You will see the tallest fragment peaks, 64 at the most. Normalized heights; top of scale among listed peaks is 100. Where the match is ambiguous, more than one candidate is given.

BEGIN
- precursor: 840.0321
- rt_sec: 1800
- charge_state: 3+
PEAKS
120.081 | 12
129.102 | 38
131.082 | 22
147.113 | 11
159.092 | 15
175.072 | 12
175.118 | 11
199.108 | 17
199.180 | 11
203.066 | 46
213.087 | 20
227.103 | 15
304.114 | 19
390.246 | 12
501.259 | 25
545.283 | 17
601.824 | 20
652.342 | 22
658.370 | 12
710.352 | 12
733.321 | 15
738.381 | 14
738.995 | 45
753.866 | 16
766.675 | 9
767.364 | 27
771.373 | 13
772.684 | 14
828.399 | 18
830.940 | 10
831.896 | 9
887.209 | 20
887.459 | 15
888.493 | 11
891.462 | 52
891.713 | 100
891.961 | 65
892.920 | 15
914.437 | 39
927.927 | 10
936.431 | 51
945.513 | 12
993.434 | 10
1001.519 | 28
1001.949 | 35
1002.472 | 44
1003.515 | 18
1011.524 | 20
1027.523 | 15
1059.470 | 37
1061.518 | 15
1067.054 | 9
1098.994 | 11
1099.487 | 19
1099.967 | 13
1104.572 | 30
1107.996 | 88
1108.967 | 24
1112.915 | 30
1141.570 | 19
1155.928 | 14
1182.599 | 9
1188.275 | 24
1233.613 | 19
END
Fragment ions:
| m/z | ion |
|---|---|
| 147.113 | y1 +K |
| 390.246 | y3 +RS |
| 652.342 | y5 +FD |
| 767.364 | y6 +D |
| 914.437 | y7 +F |
| 1027.523 | y8 +L |
| 1141.570 | y9 +N |
| 771.373 | y13 2+ |
| 828.399 | y14 2+ +N |
| 892.920 | y15 2+ +E |
| 936.431 | y16 2+ +S |
| 1001.949 | y17 2+ +M |
| 1059.470 | y18 2+ +D |
| 1107.996 | y19 2+ +P |
| 738.995 | y19 3+ |
| 772.684 | y20 3+ +T |
| 203.066 | b2 +SD |
| 304.114 | b3 +T |
| 129.102 | y1-H2O |
| 927.927 | y16-NH3 2+ |
| 993.434 | y17-NH3 2+ |
| 1098.994 | y19-H2O 2+ |
| 1099.487 | y19-NH3 2+ |
| 175.072 | a2 |
| 120.081 | Imm-F |
Top hit: SDTPDMSENGNTQNLFDFDRSK (0.99)
Modified residues: none; Chemical formula: C103H156N30O42S; Share of listed intensity explained: 43%; Bonds covered: 15 of 21; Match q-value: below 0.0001; Species: Akkermansia muciniphila; Order not shown by the fragments: S1-D2, G10-Q13, F18-D19, R20-S21

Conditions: The analysed material came from Akkermansia muciniphila ATCC BAA-835. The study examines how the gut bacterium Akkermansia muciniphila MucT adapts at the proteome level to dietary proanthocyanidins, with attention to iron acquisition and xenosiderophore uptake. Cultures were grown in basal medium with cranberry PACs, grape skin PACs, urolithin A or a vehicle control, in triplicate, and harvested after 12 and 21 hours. Recorded for this sample: strain: MucT (ATCC BAA-835); material: cells; medium: basal medium; treatment: vehicle control; time: 12 h. The digestion used trypsin. Precursors were fragmented using HCD; instrument: Orbitrap Exploris 480.